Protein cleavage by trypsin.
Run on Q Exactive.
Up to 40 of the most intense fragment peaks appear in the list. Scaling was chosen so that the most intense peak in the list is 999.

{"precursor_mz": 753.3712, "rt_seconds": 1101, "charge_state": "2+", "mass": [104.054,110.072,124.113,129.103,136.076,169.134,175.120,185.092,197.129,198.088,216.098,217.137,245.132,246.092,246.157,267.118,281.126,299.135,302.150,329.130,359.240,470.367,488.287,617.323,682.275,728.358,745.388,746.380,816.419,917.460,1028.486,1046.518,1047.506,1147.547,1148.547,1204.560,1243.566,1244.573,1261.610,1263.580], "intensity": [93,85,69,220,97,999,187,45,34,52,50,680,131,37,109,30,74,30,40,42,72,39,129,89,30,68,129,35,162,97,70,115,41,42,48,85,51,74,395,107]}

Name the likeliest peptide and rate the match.
LMGGTT(fo)TAQEEIAR
Reliability: good, 85%

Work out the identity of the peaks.
M immonium 104.054, y(1) 175.120, int(GGT-H2O) 198.088, int(GGT) 216.098, a(2) 217.137, b(2) 245.132, int(MGG) 246.092, y(2) 246.157, b(3) 302.150, y(3) 359.240, y(4) 488.287, y(5) 617.323, y(6)-NH3 728.358, y(6) 745.388, y(7) 816.419, y(8) 917.460, y(9)-H2O 1028.486, y(9) 1046.518, y(10) 1147.547, y(10) isotope 1148.547, y(11) 1204.560, b(12)-NH3 1243.566, y(12)-NH3 1244.573, y(12) 1261.610

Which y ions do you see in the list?
y1, y2, y3, y4, y5, y6, y7, y8, y9, y10, y11 and y12.